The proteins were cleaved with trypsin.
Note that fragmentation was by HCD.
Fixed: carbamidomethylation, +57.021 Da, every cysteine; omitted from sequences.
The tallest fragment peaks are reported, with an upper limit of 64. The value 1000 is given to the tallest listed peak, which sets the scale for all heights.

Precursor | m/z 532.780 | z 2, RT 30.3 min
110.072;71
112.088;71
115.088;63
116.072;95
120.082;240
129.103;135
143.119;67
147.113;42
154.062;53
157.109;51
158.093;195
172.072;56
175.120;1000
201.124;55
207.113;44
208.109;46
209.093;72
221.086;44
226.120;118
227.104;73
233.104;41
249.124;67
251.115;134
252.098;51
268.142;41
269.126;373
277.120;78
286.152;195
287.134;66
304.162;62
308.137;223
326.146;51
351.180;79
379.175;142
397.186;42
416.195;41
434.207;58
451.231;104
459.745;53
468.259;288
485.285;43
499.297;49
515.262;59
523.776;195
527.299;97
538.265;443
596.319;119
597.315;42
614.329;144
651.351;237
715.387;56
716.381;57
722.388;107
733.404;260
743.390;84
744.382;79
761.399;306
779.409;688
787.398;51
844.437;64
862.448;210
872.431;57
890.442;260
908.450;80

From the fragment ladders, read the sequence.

The precursor m/z of 532.780 at charge 2+ translates to a neutral mass of 1063.545 Da.

Take water plus a proton (19.018) as the start and read the y series from the C-terminus:
y1 175.120: +156.102 = R
y2 304.162: +129.042 = E
y3 451.231: +147.069 = F
y4 538.265: +87.034 = S
y5 651.351: +113.086 = L/I
y6 722.388: +71.037 = A
y7 779.409: +57.021 = G
From the final y ion to the whole peptide (MH+): 285.14 = a gap, perhaps E + R, or V + W

b series, N-terminal residue first, counted from a proton (1.007):
b2 286.152: +285.145 = a gap, perhaps E + R, or V + W
b? 527.299: +241.147 = a gap, perhaps L/I + Q
b? 614.329: +87.030 = S
b? 761.399: +147.070 = F
b? 890.442: +129.043 = E
Going from the last b ion to the whole peptide (MH+ minus water): 156.10 = R

That gives [gap 285.145]GALSFER; these steps do not settle the rest. I and L are not distinguished.

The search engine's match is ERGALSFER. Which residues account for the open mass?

Gap 285.145 -> ER (285.144)
The whole peptide comes to 1063.541 Da, against 1063.545 measured.

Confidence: firm, 99%
Interpreted peaks:
immonium R-NH3 112.088
immonium F 120.082
y1-H2O 157.109
y1-NH3 158.093
y1 175.120
internal-LS 201.124
internal-FE-CO 249.124
b2-H2O 268.142
b2-NH3 269.126
internal-FE 277.120
b2 286.152
y2-NH3 287.134
y2 304.162
b3-NH3 326.146
b4-NH3 397.186
y3-NH3 434.207
y3 451.231
y8-NH3 2+ 459.745
y8 2+ 468.259
prec-H2O 2+ 523.776
b5 527.299
y4 538.265
b6-H2O 596.319
b6 614.329
y5 651.351
y6 722.388
a7 733.404
b7-H2O 743.390
b7 761.399
y7 779.409
a8 862.448
b8-H2O 872.431
b8 890.442